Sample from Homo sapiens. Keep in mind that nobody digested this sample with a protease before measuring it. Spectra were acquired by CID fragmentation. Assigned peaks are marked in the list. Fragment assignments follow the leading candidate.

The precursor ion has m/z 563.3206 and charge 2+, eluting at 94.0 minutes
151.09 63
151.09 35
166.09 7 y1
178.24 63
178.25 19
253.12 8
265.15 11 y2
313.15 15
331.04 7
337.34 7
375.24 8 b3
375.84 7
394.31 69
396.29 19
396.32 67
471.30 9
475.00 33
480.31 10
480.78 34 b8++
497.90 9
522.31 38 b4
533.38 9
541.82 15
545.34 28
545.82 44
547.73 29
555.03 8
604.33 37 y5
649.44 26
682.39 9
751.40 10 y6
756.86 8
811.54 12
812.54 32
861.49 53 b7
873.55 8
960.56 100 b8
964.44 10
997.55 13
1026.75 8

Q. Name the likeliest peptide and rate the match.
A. KVFFPLEVF (very strong)

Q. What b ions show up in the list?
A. b3, b4, b7 and b8.

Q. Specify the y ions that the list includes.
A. y1, y2, y5 and y6.